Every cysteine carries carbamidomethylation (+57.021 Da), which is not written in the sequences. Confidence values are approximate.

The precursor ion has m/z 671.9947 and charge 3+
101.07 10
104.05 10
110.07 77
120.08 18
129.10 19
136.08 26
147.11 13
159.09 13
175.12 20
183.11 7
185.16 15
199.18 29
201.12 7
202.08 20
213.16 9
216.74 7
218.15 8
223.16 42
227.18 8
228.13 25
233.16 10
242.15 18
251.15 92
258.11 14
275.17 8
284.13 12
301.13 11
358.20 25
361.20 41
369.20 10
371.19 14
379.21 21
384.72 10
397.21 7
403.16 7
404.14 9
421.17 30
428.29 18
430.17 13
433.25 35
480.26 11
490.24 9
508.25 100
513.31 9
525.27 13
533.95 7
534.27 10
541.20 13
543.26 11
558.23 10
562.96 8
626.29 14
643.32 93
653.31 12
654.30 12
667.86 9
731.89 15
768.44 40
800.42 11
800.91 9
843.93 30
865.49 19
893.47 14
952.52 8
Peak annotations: y1 at 175.12, y4 at 513.31, y7 at 768.44, y7++ at 384.72, y8 at 865.49, y8++ at 433.25, y9 at 952.52, y10++ at 534.27, b2 at 202.08, imm. Q at 101.07, imm. W at 159.09
Top hit: NSTGGTSVGWDSPPASPLQR
Reliability: 90%
Modifications: none
Formula: C85H132N26O31
Mass error: +3.5 ppm
Share of listed intensity explained: 15%
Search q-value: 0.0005
Protein match: Alpha-1-syntrophin (SNTA1, Q13424)
Organism: Homo sapiens
Measured neutral mass: 2012.962 Da
Stretches of unproven order: N1-S2, T3-W10, P14-S16, P17-Q19

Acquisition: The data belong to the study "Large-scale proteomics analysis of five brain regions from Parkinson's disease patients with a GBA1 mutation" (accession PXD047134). Origin (species): Homo sapiens. Sample details: material: brain tissue; clinical group: idiopathic Parkinson's disease. Proteolytic enzyme: trypsin. Mass spectrometer: Q Exactive HF. Fragmentation method: HCD.